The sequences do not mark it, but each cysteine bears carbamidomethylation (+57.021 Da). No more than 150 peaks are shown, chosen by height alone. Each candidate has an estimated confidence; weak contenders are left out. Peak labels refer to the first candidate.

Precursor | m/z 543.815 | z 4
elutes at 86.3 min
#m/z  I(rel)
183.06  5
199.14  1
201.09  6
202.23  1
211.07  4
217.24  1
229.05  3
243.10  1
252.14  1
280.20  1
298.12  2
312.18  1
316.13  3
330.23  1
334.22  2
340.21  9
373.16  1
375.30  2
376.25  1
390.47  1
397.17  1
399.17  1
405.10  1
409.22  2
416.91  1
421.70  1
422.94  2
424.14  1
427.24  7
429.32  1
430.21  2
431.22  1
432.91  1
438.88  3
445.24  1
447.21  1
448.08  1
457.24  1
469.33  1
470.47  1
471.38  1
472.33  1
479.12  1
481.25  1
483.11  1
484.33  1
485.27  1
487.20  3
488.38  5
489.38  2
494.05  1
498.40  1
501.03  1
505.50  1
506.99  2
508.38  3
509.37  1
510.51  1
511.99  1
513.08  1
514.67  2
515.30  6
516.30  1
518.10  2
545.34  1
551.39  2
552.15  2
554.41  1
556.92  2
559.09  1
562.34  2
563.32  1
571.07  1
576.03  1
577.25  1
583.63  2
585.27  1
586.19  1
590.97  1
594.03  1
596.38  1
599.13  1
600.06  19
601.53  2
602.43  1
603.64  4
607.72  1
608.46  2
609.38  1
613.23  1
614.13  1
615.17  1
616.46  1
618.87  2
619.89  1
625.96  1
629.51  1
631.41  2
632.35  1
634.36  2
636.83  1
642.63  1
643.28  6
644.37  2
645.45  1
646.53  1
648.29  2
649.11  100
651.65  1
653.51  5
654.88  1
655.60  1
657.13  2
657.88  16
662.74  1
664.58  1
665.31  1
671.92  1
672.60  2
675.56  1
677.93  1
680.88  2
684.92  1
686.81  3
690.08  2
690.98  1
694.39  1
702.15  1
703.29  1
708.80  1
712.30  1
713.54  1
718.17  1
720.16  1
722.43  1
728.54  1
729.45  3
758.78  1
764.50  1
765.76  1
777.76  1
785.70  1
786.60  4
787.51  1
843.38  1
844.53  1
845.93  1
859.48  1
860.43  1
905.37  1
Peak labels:
649.11  y(16)^3+
201.09  a(2)
488.38  y(4)
786.60  b(13)^2+
211.07  b(2)-H2O
729.45  y(6)
229.05  b(2)
601.53  y(5)
375.30  y(3)
422.94  y(7)^2+
489.38  y(4) iso1
Proposed sequence: DLFIRITPDKEN[Deamidated]KILSIR
Est. probability: 0.98
Lower-ranked matches: none in contention
Bonds covered: 6 of 17; Protein match: Heat shock protein 90 homolog (swo1, P41887); Location: 62-79; Taxon: Schizosaccharomyces pombe; Observed mass: 2171.231 Da; Order not shown by the fragments: D1-L2, F3-E11, S16-R18

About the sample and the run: The sample was obtained from Schizosaccharomyces pombe OY26. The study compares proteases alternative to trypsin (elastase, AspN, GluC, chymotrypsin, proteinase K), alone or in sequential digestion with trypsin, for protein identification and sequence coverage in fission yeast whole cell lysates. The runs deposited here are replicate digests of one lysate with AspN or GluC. Experimental condition: strain: oy26; material: whole cell lysate; extract: in-gel digest with AspN. The sample was digested using Asp-N. The peptide ions were fragmented by CID; the mass spectrometer was LTQ Orbitrap Elite. Fragment masses are of low resolution, good to about 0.5 m/z.